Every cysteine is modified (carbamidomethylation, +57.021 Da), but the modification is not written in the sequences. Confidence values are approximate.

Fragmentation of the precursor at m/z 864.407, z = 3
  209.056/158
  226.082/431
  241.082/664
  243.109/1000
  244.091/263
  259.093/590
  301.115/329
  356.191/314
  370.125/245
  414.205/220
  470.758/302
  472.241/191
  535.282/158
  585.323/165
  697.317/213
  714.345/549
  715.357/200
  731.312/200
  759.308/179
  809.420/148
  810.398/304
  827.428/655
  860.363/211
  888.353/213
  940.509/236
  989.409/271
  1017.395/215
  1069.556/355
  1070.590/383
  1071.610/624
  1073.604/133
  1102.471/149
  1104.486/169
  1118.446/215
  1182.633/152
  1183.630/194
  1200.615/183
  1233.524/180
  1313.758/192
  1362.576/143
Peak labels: 243.109 -> b(2) +NQ | 356.191 -> b(3) +I | 714.345 -> b(7) | 827.428 -> b(8) +L | 940.509 -> b(9) +I | 1069.556 -> b(10) +E | 1102.471 -> y(10)-H2O | 226.082 -> b(2)-NH3 | 697.317 -> b(7)-NH3 | 809.420 -> b(8)-H2O | 810.398 -> b(8)-NH3
Putative peptide: NQIDTAALIEMLTGKGEEEEEEAA
Certainty: good
Elemental formula: C107H175N27O45S; Theoretical neutral mass: 2590.1956 Da; Intensity explained: 37%; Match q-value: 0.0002; Measured neutral mass: 2590.199 Da; Order not shown by the fragments: N1-Q2, D4-A7, M11-A24

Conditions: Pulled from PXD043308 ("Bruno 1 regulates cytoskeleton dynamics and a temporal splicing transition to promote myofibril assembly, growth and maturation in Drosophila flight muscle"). The biological material was derived from Drosophila melanogaster. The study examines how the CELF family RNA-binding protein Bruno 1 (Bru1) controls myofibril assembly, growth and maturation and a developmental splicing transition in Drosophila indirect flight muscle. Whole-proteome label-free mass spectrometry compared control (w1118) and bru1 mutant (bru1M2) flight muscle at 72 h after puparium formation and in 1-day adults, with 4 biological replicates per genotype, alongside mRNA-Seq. The proteins underwent trypsin digestion. MS/MS on Q Exactive HF, fragmentation by HCD.